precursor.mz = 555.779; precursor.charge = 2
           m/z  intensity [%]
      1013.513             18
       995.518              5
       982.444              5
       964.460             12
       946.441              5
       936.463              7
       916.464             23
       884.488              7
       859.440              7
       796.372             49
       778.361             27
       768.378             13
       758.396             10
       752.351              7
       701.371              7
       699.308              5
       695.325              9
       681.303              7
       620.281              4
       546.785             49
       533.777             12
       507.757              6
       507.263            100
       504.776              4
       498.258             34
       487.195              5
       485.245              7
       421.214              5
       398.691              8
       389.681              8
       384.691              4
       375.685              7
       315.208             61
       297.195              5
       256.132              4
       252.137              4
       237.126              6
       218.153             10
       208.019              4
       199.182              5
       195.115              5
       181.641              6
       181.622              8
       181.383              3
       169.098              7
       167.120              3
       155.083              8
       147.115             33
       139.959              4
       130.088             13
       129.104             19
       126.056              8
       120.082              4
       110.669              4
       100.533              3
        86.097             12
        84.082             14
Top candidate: PPGTGGGGGGTPAK (confident)
PTMs: none | Chemical formula: C46H75N15O17 | Share of listed intensity explained: 78% | Stretches of unproven order: none
Identified fragments:
- imm K-NH3, 84.082
- y1-H2O, 129.104
- y1-NH3, 130.088
- y1, 147.115
- internal PG, 155.083
- a2, 167.120
- internal PA, 169.098
- b2, 195.115
- y2, 218.153
- b3, 252.137
- internal PGT, 256.132
- y3-H2O, 297.195
- y3, 315.208
- y11-H2O^2, 421.214
- y13-H2O^2, 498.258
- y13^2, 507.263
- p-H2O^2, 546.785
- b9-H2O, 620.281
- b10, 695.325
- y9, 701.371
- y10, 758.396
- a11, 768.378
- b11-H2O, 778.361
- b11, 796.372
- y11, 859.440
- y12, 916.464
- a13, 936.463
- b13-H2O, 946.441
- b13, 964.460
- y13-H2O, 995.518
- y13, 1013.513

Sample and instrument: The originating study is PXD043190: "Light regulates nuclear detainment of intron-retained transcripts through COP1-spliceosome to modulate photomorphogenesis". Material from Arabidopsis thaliana was analysed. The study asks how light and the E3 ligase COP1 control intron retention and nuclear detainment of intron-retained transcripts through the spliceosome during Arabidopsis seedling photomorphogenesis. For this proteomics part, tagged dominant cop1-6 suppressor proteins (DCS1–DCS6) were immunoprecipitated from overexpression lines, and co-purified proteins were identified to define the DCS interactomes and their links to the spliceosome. Sample details: genotype: DCS1 overexpression (YFP tag); treatment: immunoprecipitation bait DCS1 (YFP tag). Protein digestion was performed with trypsin. Instrument used: Orbitrap Fusion. Fragmentation used: HCD.